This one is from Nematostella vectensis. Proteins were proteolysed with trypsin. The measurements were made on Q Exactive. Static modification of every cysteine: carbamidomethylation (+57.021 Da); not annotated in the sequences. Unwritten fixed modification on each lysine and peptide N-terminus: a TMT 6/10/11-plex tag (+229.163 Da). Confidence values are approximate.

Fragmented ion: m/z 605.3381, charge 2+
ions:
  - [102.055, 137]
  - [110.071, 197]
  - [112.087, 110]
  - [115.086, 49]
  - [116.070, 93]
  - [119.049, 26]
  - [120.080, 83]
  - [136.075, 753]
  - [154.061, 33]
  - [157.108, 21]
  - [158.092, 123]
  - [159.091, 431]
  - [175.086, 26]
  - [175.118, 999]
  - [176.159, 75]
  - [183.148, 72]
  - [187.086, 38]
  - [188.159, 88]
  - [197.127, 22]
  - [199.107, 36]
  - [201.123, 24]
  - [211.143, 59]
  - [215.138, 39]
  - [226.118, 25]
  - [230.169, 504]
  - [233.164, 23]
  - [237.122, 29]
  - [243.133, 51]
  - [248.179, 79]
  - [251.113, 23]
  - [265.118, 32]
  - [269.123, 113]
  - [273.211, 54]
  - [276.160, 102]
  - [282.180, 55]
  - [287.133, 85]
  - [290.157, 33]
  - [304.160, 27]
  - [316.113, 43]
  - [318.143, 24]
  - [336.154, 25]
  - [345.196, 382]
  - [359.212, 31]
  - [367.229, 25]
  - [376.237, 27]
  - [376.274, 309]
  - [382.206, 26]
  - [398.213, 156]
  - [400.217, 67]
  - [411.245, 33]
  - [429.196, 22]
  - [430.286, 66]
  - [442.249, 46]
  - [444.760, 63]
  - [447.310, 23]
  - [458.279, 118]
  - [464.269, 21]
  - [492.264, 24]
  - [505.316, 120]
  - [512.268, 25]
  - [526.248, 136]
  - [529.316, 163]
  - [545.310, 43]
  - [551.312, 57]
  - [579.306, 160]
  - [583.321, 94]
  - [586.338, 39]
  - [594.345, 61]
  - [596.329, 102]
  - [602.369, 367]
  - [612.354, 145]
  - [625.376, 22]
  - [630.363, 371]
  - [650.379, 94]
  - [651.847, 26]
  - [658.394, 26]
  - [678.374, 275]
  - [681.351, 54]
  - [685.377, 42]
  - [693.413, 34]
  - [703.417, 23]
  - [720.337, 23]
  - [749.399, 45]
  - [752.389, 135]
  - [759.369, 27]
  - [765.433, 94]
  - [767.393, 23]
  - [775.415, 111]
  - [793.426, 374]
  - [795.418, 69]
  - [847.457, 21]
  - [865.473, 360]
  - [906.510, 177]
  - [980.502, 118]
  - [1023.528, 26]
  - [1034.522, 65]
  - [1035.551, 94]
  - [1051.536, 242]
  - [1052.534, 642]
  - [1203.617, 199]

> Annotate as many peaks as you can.
y1	175.118
y2	304.160
y5	681.351
y6	752.389
y7	865.473
b1	345.196
b2	458.279
b3	529.316
b4	630.363
b5	793.426
b6	906.510
b7	1035.551
y1-H2O	157.108
y1-NH3	158.092
y2-NH3	287.133
y3-NH3	400.217
y7-H2O	847.457
b4-H2O	612.354
b5-H2O	775.415
a2	430.286
a4	602.369
a5	765.433
precursor-H2O++	596.329
internal LE-CO	215.138
internal TY-CO	237.122
internal LE	243.133
internal TY	265.118
internal ATY-H2O	318.143
internal ATY	336.154
imm E	102.055
imm R-NH3	112.087
imm Y	136.075
tag ion	230.169

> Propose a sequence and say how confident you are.
1. DIATYLER	secure, 99%

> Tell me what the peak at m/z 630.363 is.
m/z 630.363 is assigned as b4, that is, the first 4 residues (DIAT), charge 1+.

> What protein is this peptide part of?
Uncharacterized protein (NEMVEDRAFT_v1g84158, A7RKA6), residues 141 to 148.

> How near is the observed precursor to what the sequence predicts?
The theoretical m/z is 605.3375, which gives an error of +1.0 ppm.